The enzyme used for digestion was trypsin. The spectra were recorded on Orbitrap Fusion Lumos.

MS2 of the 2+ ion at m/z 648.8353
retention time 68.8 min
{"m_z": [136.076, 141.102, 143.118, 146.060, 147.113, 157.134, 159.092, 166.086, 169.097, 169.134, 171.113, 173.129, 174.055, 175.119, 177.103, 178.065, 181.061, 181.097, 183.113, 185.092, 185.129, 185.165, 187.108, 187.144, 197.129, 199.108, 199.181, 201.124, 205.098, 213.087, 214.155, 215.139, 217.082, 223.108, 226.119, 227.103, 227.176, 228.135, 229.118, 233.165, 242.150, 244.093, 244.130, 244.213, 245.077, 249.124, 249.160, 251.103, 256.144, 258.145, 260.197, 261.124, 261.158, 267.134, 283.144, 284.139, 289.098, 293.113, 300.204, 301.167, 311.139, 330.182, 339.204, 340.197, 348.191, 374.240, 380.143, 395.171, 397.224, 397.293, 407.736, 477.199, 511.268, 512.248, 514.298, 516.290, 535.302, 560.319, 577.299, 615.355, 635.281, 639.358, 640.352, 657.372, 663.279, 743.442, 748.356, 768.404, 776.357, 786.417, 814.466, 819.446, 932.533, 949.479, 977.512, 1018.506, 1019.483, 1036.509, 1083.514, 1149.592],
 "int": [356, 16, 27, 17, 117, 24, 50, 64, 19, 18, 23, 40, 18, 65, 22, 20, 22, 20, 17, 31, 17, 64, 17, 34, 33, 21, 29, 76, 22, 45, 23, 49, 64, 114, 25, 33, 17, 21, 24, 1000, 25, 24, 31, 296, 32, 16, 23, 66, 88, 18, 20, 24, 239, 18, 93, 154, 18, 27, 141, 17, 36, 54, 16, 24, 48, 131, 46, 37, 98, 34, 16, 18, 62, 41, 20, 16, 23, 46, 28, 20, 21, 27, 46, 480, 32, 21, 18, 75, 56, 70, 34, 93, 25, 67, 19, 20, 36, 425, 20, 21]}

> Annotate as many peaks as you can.
233.165 is a2 | 657.372 is y5 | 1036.509 is b8 | 136.076 is Y immonium | 261.158 is b2 | 284.139 is internal PW | 374.240 is y3 | 147.113 is y1 | 223.108 is internal SY-CO | 397.224 is internal PWL | 256.144 is internal PW-CO | 201.124 is internal IS | 768.404 is y6-H2O | 786.417 is y6 | 949.479 is y7 | 251.103 is internal SY | 511.268 is internal PWLN | 330.182 is b3-H2O | 159.092 is W immonium | 348.191 is b3 | 380.143 is internal SYE | 560.319 is y4 | 173.129 is internal IS-CO | 1019.483 is y8-NH3 | 227.103 is internal EP | 244.130 is y2-NH3 | 293.113 is internal YE | 1149.592 is y9 | 228.135 is internal LN | 199.108 is internal EP-CO | 1018.506 is b8-H2O | 477.199 is internal SYEP | 183.113 is internal IS-H2O

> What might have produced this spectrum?
FISYEPWLNK, probability 0.99

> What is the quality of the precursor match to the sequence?
The mass error is +0.8 ppm, as the calculated m/z is 648.8348.

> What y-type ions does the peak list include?
y1, y3, y4, y5, y6, y7 and y9.

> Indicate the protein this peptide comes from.
Uncharacterized protein (EHI_188820, C4M2U9), residues 209 to 218.

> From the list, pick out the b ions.
b2, b3 and b8.